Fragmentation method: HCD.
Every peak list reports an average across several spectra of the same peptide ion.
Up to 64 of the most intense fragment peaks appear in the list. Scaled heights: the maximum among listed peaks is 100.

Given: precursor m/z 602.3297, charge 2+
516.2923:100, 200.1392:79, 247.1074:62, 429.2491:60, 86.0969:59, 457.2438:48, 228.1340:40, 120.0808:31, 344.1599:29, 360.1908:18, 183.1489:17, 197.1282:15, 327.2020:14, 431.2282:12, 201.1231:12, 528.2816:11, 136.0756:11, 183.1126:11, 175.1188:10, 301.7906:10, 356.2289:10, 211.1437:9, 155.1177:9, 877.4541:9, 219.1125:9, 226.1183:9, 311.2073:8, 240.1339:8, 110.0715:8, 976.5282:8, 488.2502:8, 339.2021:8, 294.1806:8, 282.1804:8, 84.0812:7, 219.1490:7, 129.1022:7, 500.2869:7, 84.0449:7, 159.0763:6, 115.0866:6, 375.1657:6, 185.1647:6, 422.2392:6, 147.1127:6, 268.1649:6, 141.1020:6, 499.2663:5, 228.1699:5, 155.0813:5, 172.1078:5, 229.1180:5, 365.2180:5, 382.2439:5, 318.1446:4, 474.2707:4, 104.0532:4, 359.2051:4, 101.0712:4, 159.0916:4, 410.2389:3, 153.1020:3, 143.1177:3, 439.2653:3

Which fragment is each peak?
- 86.0969: Imm-L/I
- 120.0808: Imm-F
- 175.1188: y1
- 200.1392: a2
- 228.1340: b2
- 327.2020: b3
- 457.2438: b4-NH3
- 474.2707: b4
- 499.2663: y4-NH3
- 516.2923: y4
- 877.4541: y7
- 976.5282: y8

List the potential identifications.
NIVFVDPPFR - very strong

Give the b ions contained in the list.
b2, b3 and b4.

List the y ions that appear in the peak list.
y1, y4, y7 and y8.